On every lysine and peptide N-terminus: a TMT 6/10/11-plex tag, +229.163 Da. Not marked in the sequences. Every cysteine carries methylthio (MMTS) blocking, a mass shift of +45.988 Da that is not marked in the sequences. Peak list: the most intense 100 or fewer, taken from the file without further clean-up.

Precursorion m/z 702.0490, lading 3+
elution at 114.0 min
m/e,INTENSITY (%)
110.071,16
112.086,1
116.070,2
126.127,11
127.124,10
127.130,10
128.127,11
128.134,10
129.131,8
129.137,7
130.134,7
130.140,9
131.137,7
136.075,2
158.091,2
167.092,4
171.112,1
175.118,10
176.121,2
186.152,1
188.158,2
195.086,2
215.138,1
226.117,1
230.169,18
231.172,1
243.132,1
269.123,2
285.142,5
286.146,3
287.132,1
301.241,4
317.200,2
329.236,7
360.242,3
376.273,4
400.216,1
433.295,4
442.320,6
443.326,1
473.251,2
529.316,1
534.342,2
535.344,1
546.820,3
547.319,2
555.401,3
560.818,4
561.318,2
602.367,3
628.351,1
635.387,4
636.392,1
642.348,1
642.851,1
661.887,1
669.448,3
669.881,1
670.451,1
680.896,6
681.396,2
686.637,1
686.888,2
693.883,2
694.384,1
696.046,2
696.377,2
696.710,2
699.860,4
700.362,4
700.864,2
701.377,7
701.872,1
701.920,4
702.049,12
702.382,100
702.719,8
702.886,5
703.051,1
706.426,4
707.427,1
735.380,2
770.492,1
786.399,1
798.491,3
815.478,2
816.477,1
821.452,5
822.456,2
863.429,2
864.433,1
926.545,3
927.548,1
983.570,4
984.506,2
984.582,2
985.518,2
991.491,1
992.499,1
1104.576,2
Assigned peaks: 376.273: y1, 433.295: y2, 534.342: y3, 635.387: y4, 706.426: y5, 821.452: y6, 984.506: y7, 329.236: b1, 442.320: b2, 555.401: b3, 669.448: b4, 798.491: b5, 926.545: b6, 983.570: b7, 560.818: b8^2, 642.348: b9^2, 699.860: b10^2, 735.380: b11^2, 301.241: a1, 770.492: a5, 696.046: precursor-H2O^3, 702.049: precursor^3, 167.092: internal GH-CO, 195.086: internal GH, 110.071: imm(H), 136.075: imm(Y), 230.169: intact tag, 126.127: tag reporter, 127.124: tag reporter, 127.130: tag reporter, 128.127: tag reporter, 128.134: tag reporter, 129.131: tag reporter, 129.137: tag reporter, 130.134: tag reporter, 130.140: tag reporter, 131.137: tag reporter, 231.172: intact tag M+1, 443.326: b2 M+1, 535.344: y3 M+1, 561.318: b8^2 M+1, 636.392: y4 M+1, 642.851: b9^2 M+1, 670.451: b4 M+1, 696.377: precursor-H2O^3 M+1, 696.710: precursor-H2O^3 M+2, 700.362: b10^2 M+1, 700.864: b10^2 M+2, 707.427: y5 M+1, 822.456: y6 M+1, 927.548: b6 M+1, 984.582: b7 M+1, 985.518: y7 M+1
Likeliest peptide: VLLNEQGHYDATTGK
Probability correct: 99%
Runners-up: none found
Modifications: only the fixed ones | Elemental formula: C87[13C]8H152N22[15N]2O29 | Intensity explained: 54% | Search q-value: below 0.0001 | From protein: Complement C1q tumor necrosis factor-related protein 5 (C1qtnf5, Q5FVH0) | Residues: 128-142 | Observed mass: 2103.125 Da | Order taken from the database: none

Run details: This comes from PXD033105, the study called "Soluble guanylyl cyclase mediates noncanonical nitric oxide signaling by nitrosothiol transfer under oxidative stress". Species listed for the study: Mus musculus and Rattus norvegicus. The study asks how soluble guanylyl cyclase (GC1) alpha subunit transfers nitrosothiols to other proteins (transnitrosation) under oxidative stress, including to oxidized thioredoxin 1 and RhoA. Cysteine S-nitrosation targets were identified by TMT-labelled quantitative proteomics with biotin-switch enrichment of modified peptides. The proteins underwent trypsin digestion. Data acquired on Q Exactive HF.